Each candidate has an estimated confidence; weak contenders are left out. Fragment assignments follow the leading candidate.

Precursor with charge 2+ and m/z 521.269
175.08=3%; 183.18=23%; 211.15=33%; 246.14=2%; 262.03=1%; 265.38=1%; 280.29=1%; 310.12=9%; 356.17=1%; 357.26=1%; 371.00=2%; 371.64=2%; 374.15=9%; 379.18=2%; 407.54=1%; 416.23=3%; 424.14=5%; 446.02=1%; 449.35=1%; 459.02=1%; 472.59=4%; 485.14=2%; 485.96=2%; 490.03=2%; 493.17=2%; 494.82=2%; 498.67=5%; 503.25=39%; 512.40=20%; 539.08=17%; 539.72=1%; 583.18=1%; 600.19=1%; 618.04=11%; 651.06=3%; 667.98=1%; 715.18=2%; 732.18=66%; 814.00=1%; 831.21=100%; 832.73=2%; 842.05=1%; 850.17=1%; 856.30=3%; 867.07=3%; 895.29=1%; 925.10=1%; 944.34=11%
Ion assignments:
y1 175.08
a2 183.18
b2 211.15
y2 246.14
b3 310.12
y3 374.15
y7^2 416.23
b4 424.14
y8^2 472.59
y4 503.25
parent-H2O^2 512.40
b5 539.08
y5 618.04
b6-NH3 651.06
y6 732.18
y7 831.21
y8 944.34
Rank 1: PLVNDEQAR
P(correct): 99%
Alternative assignments: -
Chemical formula: C43H72N14O16
Theoretical neutral mass: 1040.5251 Da
Matched intensity: 87%
Backbone bonds with an ion: 8 of 8
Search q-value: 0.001
Measured neutral mass: 1040.523 Da

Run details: Cleaved with trypsin. Which instrument and fragmentation? Orbitrap Fusion Lumos and CID. Expect fragment mass errors of up to 0.5 m/z.